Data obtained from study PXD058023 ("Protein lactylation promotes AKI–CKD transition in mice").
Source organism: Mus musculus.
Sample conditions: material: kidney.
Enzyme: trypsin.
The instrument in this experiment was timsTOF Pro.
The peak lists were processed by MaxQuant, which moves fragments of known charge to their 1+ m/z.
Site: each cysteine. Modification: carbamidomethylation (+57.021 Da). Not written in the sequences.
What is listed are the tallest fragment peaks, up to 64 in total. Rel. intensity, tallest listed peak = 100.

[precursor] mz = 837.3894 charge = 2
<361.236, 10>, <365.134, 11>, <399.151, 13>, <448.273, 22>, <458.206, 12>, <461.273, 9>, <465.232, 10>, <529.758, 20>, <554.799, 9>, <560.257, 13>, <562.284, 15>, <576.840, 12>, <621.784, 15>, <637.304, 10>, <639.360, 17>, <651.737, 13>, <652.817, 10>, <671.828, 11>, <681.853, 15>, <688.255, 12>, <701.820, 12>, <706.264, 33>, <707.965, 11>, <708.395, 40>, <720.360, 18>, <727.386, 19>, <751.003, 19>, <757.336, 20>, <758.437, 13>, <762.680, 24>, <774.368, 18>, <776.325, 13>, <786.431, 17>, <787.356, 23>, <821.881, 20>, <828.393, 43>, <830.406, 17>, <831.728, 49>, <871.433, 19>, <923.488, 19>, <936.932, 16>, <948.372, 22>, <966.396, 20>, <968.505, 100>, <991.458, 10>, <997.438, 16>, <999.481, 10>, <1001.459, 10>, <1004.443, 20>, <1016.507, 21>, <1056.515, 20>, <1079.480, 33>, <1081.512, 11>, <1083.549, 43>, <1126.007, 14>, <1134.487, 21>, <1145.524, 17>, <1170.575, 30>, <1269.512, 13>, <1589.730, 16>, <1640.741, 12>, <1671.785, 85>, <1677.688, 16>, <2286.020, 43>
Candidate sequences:
1) ESTWSDPYPYSK[hydroxyisobutyryl]K | 0.35
2) none of these | 0.65
Observed mass: 1672.764 Da
Peak identities: [(968.51, "y7"), (828.39, "parent-H2O^2"), (1083.55, "y8"), (708.40, "y5"), (706.26, "b6"), (1170.58, "y9"), (948.37, "b8-H2O"), (448.27, "y3"), (966.40, "b8"), (720.36, "y11-H2O^2"), (688.26, "b6-H2O"), (465.23, "int YSK[hydroxyisobutyryl]")]